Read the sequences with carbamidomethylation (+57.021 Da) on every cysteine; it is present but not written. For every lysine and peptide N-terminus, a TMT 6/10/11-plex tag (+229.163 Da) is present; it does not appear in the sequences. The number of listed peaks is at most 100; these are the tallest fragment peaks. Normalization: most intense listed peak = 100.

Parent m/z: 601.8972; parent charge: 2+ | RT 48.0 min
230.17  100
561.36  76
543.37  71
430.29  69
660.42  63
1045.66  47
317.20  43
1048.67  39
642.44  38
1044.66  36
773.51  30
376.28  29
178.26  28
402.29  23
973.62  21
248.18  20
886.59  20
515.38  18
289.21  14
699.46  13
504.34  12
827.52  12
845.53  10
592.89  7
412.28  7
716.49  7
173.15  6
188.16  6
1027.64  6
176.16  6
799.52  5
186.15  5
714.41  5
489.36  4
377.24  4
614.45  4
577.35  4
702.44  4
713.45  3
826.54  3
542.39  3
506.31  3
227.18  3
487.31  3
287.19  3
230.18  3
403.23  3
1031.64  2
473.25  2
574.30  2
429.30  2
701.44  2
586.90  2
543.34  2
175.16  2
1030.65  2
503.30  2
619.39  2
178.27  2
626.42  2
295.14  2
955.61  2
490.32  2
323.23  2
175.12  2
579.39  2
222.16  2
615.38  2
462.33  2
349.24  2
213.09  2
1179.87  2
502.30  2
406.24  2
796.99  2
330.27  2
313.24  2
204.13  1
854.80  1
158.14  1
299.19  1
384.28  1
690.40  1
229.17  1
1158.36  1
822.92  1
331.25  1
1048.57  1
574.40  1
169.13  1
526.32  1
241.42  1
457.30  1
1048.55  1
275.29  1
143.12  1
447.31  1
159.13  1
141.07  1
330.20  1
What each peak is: y1 at 376.28, y2 at 504.34, y3 at 561.36, y4 at 660.42, y5 at 773.51, y6 at 886.59, b1 at 317.20, b2 at 430.29, b3 at 543.37, b4 at 642.44, b5 at 699.46, b6 at 827.52, y2-NH3 at 487.31, b2-H2O at 412.28, a1 at 289.21, a2 at 402.29, a3 at 515.38, a4 at 614.45, a6 at 799.52, precursor-H2O²⁺ at 592.89, internal LI at 227.18, whole tag at 230.17
Peptide: SLIVGQK
ID confidence: confident
Mods: only the fixed ones; Molecular formula: C49[13C]8H101N11[15N]2O14; Precursor error: -0.1 ppm; Matched intensity: 64%; Backbone bonds with an ion: 6 of 6; Taxon: Cricetulus griseus; Neutral mass: 1201.780 Da; Order not shown by the fragments: none

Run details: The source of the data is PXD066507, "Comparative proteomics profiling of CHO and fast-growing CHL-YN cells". The specimen is from Cricetulus griseus. The sample: tmt channels: CHO-K1-IgG cells, CHL-YN-IgG cells, lung tissue (triplicates); fraction: 23. Digest: trypsin. Acquisition details: instrument Orbitrap Fusion Lumos, fragmentation HCD.